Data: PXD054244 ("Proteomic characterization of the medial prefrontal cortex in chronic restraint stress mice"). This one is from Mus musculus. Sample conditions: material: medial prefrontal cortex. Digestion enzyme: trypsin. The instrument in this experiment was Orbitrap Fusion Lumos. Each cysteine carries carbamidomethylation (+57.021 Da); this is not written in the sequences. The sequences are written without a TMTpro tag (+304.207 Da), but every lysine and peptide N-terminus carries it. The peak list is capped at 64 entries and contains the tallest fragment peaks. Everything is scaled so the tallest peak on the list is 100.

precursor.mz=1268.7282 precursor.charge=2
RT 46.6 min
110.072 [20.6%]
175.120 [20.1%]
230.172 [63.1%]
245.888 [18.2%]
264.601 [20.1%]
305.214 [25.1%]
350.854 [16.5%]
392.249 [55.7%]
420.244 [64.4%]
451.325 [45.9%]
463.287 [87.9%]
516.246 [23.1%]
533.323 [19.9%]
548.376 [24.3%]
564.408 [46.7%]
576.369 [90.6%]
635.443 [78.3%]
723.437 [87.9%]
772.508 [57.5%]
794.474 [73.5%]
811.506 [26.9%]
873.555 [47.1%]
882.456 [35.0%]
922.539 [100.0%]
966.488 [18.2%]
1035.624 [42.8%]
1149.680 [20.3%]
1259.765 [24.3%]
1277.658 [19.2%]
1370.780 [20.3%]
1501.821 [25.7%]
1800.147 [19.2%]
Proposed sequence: SALFAQINQGESITHALK [almost certain]
Molecular formula: C101[13C]14H188N26[15N]4O33
Cleavages seen: 13 of 17
Observed mass: 2535.442 Da
Residues whose order the peaks leave open: Q9-I13
Peak labels:
922.539  b6
576.369  b3
463.287  b2
723.437  b4
635.443  y3
794.474  b5
772.508  y4
392.249  b1
873.555  y5
564.408  y2
451.325  y1
1035.624  b7
1501.821  y11
548.376  a3
110.072  immonium H
1370.780  y10-NH3
1149.680  b8